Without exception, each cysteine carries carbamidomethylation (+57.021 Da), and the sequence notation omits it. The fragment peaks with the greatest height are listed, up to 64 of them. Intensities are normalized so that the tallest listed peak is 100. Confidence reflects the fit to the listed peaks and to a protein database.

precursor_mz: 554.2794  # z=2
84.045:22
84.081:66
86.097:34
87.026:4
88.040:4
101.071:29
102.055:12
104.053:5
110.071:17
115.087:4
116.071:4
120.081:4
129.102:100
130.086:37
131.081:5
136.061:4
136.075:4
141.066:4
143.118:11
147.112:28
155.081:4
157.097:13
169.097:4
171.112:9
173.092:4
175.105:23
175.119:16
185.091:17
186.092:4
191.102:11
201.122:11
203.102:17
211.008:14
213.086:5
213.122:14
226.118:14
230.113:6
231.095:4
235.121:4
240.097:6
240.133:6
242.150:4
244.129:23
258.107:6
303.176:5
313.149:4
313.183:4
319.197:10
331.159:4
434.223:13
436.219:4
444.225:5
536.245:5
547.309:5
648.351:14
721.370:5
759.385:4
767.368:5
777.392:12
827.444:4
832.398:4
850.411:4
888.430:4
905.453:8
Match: TTQETIDKTA (confidence 99%)
Formula: C45H78N12O20
Precursor error: -1.2 ppm
Intensity explained: 42%
Bonds covered: 7 of 9
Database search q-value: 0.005
Neutral mass: 1106.544 Da
Peptide ends: one end was not made by the enzyme
Peak labels: 84.045 imm(E-H2O), 84.081 imm(K-NH3), 86.097 imm(L/I), 88.040 imm(D), 101.071 imm(Q), 102.055 imm(E), 173.092 y2-H2O+, 175.105 a2+, 185.091 b2-H2O+, 191.102 y2+, 203.102 b2+, 313.149 b3-H2O+, 319.197 y3+, 331.159 b3+, 434.223 y4+, 444.225 y8-H2O++, 547.309 y5+, 648.351 y6+, 759.385 y7-H2O+, 777.392 y7+, 888.430 y8-NH3+, 905.453 y8+

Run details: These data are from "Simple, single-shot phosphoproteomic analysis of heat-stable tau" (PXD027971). The study covers Macaca mulatta and Rattus norvegicus. Sample details: material: dorsolateral prefrontal cortex; time: 28.6 years of age; age group: aged; extract: heat-stable fraction, total lysate (unenriched). The protease used was trypsin. Data acquired on Q Exactive.